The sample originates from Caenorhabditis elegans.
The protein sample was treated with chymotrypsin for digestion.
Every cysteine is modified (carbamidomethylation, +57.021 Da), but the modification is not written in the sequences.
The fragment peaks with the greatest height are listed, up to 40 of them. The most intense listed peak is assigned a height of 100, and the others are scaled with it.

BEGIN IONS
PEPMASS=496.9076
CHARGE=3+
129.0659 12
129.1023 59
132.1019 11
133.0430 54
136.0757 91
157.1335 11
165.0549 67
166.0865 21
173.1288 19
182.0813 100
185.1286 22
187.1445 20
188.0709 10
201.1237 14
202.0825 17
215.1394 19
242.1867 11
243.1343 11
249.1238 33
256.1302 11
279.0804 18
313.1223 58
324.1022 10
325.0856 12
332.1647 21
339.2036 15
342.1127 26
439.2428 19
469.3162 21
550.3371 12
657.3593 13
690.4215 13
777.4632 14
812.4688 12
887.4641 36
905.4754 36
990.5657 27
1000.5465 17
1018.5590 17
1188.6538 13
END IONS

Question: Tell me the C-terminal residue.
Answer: Residue: tyrosine (Y).

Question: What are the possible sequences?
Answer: KIDKGDFTLECY
Probability correct: 0.99

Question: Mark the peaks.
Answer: 182.0813 -> y1 | 342.1127 -> y2 | 242.1867 -> b2 | 657.3593 -> b6 | 905.4754 -> b8 | 1018.5590 -> b9 | 324.1022 -> y2-H2O | 339.2036 -> b3-H2O | 887.4641 -> b8-H2O | 1000.5465 -> b9-H2O | 990.5657 -> a9 | 133.0430 -> C(cam) immonium | 136.0757 -> Y immonium

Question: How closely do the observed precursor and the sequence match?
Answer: The computed m/z is 496.9062; the error is therefore +2.9 ppm.

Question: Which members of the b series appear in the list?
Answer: b2, b6, b8 and b9.